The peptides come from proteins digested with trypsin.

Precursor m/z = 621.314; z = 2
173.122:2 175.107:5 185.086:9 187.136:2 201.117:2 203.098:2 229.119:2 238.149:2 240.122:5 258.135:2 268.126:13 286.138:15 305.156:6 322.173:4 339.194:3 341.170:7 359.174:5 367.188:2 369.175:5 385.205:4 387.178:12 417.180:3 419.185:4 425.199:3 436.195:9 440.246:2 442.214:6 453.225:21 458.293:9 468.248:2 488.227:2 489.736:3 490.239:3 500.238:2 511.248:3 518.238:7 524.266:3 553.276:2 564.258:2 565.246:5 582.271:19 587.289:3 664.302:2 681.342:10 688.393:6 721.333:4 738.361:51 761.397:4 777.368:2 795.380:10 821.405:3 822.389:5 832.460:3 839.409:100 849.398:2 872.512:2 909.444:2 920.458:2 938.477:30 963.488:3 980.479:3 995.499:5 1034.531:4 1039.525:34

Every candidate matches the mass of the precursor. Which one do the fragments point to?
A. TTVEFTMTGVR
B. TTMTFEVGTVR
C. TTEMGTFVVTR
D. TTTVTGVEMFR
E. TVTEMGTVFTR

The peptide is TTTVTGVEMFR (D).

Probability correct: 0.99
Assignments: 175.11 -> a_2, 229.12 -> int. VE, 286.14 -> b_3-H2O, 341.17 -> y_5(2+), 385.21 -> b_4-H2O, 417.18 -> int. GVEM, 453.23 -> y_3, 564.26 -> y_4-H2O, 565.25 -> y_4-NH3, 582.27 -> y_4, 681.34 -> y_5, 721.33 -> y_6-NH3, 738.36 -> y_6, 821.41 -> y_7-H2O, 822.39 -> y_7-NH3, 839.41 -> y_7, 920.46 -> y_8-H2O, 938.48 -> y_8, 1039.53 -> y_9